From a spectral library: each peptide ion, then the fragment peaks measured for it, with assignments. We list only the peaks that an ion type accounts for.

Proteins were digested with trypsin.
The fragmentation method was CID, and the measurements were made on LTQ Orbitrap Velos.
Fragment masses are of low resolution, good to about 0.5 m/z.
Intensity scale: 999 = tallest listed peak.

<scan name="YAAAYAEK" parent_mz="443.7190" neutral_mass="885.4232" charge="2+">
<msms>
<peak mz="740.3" intensity="14" label="b7"/>
<peak mz="724.3" intensity="21" label="y7 isotope"/>
<peak mz="723.3" intensity="112" label="y7"/>
<peak mz="653.3" intensity="76" label="y6 isotope"/>
<peak mz="652.3" intensity="999" label="y6"/>
<peak mz="582.4" intensity="17" label="y5 isotope"/>
<peak mz="581.3" intensity="148" label="y5"/>
<peak mz="540.2" intensity="16" label="b5"/>
<peak mz="510.2" intensity="85" label="y4"/>
<peak mz="435.0" intensity="89" label="precursor-H2O++"/>
<peak mz="377.1" intensity="31" label="b4"/>
<peak mz="347.2" intensity="21" label="y3"/>
<peak mz="306.1" intensity="59" label="b3"/>
<peak mz="235.0" intensity="257" label="b2"/>
<peak mz="207.0" intensity="265" label="a2"/>
</msms>
</scan>
Match confidence: very high, 99%

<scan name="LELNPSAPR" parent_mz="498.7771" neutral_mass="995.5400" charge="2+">
<msms>
<peak mz="755.4" intensity="189" label="y7 isotope"/>
<peak mz="754.4" intensity="560" label="y7"/>
<peak mz="725.4" intensity="44" label="b7"/>
<peak mz="708.4" intensity="30" label="b7-NH3"/>
<peak mz="642.4" intensity="100" label="y6 isotope"/>
<peak mz="641.3" intensity="377" label="y6"/>
<peak mz="528.3" intensity="215" label="y5 isotope"/>
<peak mz="527.3" intensity="999" label="y5"/>
<peak mz="489.9" intensity="117" label="precursor-H2O++"/>
<peak mz="471.3" intensity="73" label="b4 isotope"/>
<peak mz="470.3" intensity="301" label="b4"/>
<peak mz="453.2" intensity="37" label="b4-NH3"/>
<peak mz="452.3" intensity="25" label="b4-H2O"/>
<peak mz="430.3" intensity="47" label="y4"/>
<peak mz="377.8" intensity="91" label="y7++"/>
<peak mz="356.2" intensity="94" label="b3"/>
<peak mz="343.2" intensity="55" label="y3"/>
<peak mz="272.1" intensity="108" label="y2"/>
<peak mz="264.1" intensity="71" label="y5++"/>
<peak mz="243.1" intensity="347" label="b2"/>
<peak mz="215.1" intensity="139" label="a2"/>
</msms>
</scan>
Match confidence: very high, 99%

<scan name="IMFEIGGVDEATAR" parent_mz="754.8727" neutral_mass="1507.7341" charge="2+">
<msms>
<peak mz="1265.6" intensity="53" label="y12 isotope"/>
<peak mz="1264.5" intensity="109" label="y12"/>
<peak mz="1117.5" intensity="92" label="y11"/>
<peak mz="989.5" intensity="78" label="y10 isotope"/>
<peak mz="988.5" intensity="286" label="y10"/>
<peak mz="876.4" intensity="250" label="y9 isotope"/>
<peak mz="875.4" intensity="999" label="y9"/>
<peak mz="847.4" intensity="98" label="b8"/>
<peak mz="819.4" intensity="87" label="y8 isotope"/>
<peak mz="818.4" intensity="309" label="y8"/>
<peak mz="698.5" intensity="38" label="y13++"/>
<peak mz="691.3" intensity="76" label="b6"/>
<peak mz="662.2" intensity="290" label="y6"/>
<peak mz="634.3" intensity="133" label="b5"/>
<peak mz="632.9" intensity="212" label="y12++"/>
<peak mz="606.3" intensity="69" label="a5"/>
<peak mz="547.3" intensity="53" label="y5"/>
<peak mz="521.2" intensity="189" label="b4"/>
<peak mz="503.2" intensity="39" label="b4-H2O"/>
<peak mz="347.1" intensity="38" label="y3"/>
</msms>
</scan>
Match confidence: very high, 99%